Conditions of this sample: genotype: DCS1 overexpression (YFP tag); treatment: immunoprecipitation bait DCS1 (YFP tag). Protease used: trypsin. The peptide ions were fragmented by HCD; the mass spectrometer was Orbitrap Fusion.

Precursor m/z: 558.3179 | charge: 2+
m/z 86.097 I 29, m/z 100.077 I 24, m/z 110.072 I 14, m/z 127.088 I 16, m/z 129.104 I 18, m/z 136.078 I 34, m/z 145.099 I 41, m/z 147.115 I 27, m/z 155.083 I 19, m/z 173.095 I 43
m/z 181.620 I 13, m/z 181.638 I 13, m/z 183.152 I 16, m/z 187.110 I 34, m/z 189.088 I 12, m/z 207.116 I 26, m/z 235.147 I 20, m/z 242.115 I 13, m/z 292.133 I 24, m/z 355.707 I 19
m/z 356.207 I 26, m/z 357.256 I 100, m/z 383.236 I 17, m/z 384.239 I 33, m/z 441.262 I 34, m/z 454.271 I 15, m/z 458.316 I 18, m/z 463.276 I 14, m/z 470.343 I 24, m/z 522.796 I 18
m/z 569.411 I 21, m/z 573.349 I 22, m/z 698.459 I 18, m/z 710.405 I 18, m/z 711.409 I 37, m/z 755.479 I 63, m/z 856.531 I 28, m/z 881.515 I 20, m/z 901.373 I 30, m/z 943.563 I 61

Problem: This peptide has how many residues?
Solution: A total of 11 residues.

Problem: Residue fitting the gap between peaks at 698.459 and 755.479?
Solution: The spacing of 57.020 matches glycine (G), whose residue mass is 57.021.

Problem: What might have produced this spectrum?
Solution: ATSTGEVLPIK, confident

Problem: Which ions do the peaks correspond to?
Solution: [(357.256, "y3"), (755.479, "y7"), (943.563, "y9"), (173.095, "b2"), (145.099, "a2"), (86.097, "imm. L/I"), (856.531, "y8"), (147.115, "y1"), (470.343, "y4"), (569.411, "y5"), (155.083, "b2-H2O"), (698.459, "y6"), (129.104, "y1-H2O"), (463.276, "y9-H2O^2"), (242.115, "b3-H2O"), (189.088, "int(TS)")]

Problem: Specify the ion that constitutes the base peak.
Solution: The peak at m/z 357.256 is assigned to y3, which represents the last 3 residues (PIK), charge 1+.